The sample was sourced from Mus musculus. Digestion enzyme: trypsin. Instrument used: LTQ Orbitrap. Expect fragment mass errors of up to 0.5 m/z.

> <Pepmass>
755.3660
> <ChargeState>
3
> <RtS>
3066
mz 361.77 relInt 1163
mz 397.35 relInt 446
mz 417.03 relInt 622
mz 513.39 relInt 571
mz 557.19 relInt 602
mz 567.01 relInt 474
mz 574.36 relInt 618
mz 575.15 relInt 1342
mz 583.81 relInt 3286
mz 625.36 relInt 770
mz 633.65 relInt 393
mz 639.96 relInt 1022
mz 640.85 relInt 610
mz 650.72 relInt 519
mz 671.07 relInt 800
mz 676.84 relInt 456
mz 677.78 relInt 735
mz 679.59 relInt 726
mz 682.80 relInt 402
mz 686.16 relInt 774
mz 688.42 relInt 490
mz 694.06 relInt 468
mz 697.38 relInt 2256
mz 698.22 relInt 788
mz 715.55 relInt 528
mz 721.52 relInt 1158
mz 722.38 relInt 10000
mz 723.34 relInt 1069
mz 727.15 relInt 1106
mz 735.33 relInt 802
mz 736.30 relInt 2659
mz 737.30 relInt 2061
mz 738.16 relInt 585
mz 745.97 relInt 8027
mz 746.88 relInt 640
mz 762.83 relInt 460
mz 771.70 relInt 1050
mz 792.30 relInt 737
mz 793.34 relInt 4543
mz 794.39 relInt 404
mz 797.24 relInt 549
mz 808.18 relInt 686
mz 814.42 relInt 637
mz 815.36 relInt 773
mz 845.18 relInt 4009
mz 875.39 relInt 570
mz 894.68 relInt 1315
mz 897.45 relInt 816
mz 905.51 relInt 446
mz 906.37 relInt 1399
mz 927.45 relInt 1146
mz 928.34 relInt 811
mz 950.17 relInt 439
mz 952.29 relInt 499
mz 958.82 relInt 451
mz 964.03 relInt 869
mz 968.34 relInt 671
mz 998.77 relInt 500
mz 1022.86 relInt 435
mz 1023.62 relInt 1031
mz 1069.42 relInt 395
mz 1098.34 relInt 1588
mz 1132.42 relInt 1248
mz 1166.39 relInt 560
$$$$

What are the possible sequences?
SMEQVC(+57.02)GGDK(+6.02)PYIAPSDLER(+6.02) [99%]

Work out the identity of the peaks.
y6: 722.38
y7: 793.34
y15++: 845.18
y10++: 583.81
b13++: 736.30
b10: 1098.34
y8: 906.37
b5: 575.15
y16++: 894.68
y6++: 361.77
y6 13C: 723.34
b14++: 771.70
y18++: 1023.62
y17+++: 639.96
b6: 735.33
y5: 625.36
b7: 792.30
b5-H2O: 557.19
y11++: 650.72
y17++: 958.82
y7 13C: 794.39
y9: 1069.42

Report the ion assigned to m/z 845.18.
The signal at m/z 845.18 is annotated y15++: the last 15 residues (CGGDKPYIAPSDLER), charge 2+.

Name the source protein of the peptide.
Atlastin-2 (Atl2, Q6PA06), residues 397 to 416.

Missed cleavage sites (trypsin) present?
None present.

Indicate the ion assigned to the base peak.
The annotation at m/z 722.38 is y6, which stands for the last 6 residues (PSDLER), charge 1+.